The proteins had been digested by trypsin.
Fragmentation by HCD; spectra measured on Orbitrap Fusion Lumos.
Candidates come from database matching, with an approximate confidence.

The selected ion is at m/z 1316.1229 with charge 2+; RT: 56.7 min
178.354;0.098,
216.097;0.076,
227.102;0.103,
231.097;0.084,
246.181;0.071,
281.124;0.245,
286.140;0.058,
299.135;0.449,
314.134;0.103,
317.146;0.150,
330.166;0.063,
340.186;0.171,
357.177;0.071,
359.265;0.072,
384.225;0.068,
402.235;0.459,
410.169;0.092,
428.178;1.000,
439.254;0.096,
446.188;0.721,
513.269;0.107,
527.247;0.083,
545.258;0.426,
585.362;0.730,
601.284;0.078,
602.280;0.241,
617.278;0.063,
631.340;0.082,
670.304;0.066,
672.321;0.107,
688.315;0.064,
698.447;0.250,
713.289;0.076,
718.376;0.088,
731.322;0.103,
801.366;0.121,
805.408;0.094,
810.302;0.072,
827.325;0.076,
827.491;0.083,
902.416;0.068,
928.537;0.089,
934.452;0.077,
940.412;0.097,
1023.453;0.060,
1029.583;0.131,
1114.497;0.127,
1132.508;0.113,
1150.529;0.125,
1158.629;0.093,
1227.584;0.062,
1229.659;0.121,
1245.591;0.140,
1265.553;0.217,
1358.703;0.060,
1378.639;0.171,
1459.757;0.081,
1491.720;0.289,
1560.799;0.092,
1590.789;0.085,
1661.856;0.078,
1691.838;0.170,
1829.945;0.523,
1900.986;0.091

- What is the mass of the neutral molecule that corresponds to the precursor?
  Taking the proton mass 1.00728 off the m/z and then multiplying by 2 gives 2630.231 Da.

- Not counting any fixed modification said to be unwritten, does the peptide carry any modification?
  Modifications to report: none.

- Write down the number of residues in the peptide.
  24 residues long.

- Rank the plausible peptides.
  #1 YGFSEENITVLIDTDESSTQPTGK, 99%

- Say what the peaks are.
  402.235 [y4] | 631.340 [y6] | 718.376 [y7] | 805.408 [y8] | 934.452 [y9] | 1150.529 [y11] | 1265.553 [y12] | 1378.639 [y13] | 1491.720 [y14] | 1590.789 [y15] | 1691.838 [y16] | 827.325 [b7] | 940.412 [b8] | 384.225 [y4-H2O] | 513.269 [y5-NH3] | 1132.508 [y11-H2O] | 810.302 [b7-NH3] | 1023.453 [b9-H2O] | 299.135 [int. STQ-H2O] | 317.146 [int. STQ] | 330.166 [int. IDT] | 357.177 [int. ENI]

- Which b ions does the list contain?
  b7 and b8.